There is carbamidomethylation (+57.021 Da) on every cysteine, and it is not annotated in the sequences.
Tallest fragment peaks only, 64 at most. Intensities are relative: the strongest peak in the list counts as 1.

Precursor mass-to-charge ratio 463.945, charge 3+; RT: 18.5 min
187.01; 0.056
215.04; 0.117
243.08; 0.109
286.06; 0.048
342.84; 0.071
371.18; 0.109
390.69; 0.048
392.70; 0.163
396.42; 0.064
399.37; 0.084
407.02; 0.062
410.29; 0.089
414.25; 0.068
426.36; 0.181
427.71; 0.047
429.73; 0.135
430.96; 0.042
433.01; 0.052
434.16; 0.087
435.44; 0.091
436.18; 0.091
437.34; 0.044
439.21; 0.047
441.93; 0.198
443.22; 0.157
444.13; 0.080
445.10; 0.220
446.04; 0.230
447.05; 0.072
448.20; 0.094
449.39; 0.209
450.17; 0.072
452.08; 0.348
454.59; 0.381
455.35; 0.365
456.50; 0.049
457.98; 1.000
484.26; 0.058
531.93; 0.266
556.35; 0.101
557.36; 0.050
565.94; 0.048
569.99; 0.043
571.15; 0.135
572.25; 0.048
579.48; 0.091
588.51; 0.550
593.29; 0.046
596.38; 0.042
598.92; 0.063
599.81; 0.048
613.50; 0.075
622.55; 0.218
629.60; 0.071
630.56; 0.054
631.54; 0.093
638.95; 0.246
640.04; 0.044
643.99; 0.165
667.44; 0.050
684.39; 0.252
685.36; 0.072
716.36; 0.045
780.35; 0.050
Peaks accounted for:
- y4, 434.16
- y5 +H, 571.15
- y6 +I, 684.39
- y6^2, 342.84
- y7^2 +I, 399.37
- y9^2 +HK, 531.93
- y10^2 +I, 588.51
- y10^3, 392.70
- y11^2 +T, 638.95
- y11^3, 426.36
- b2 +LT, 215.04
- b5 +IHK, 593.29
- b7^2 +II, 410.29
- b11^2, 622.55
- a2, 187.01
- parent-18^3, 457.98
- y5 13C, 572.25
- y6 13C, 685.36
What it could be:
- LTIHKIIHTGEK: 90%
Modifications: none; Explained intensity: 44%

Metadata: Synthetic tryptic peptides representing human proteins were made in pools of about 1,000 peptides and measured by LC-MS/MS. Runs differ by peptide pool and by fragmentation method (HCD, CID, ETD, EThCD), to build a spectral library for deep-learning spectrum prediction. Conditions of this sample: run type: standard; material: synthetic tryptic peptide pool. Which instrument and fragmentation? Orbitrap Fusion ETD and CID. Expect fragment mass errors of up to 0.5 m/z. Origin: chemical peptide synthesis.